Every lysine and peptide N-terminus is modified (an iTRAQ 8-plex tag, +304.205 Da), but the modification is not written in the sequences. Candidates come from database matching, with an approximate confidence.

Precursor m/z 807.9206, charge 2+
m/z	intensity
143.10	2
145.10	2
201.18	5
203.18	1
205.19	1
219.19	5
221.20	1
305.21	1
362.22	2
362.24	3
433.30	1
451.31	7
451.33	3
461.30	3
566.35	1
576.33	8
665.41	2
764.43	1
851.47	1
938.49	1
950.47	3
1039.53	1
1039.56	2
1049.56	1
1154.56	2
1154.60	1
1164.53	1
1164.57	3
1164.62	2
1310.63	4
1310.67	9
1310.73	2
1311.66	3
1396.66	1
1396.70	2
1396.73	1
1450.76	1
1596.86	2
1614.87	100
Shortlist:
- GVDTSGEVDK | very strong, 99%
Modified residues: only the fixed ones
Elemental formula: C54[13C]14H115N17[15N]2O25
Precursor error: -28.2 ppm
Matched intensity: 20%
Cleavages seen: 8 of 9
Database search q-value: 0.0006
Protein match: Tyrosinase copper-binding domain-containing protein (Ahy_A03g011642, A0A445DRB1)
Taxon: Arachis hypogaea
Neutral mass: 1613.827 Da
Stretches of unproven order: G6-E7
Peak annotations:
ion	m/z
cleaved tag	305.21
b1	362.24
a2	433.30
y1	451.31
b2	461.30
y2	566.35
b3	576.33
y3	665.41
y5	851.47
y6	938.49
b7	950.47
y7	1039.56
b8	1049.56
y8	1154.60
b9	1164.57

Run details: The sample derives from Arachis hypogaea. Protein digestion was performed with trypsin. Spectra from TripleTOF 5600.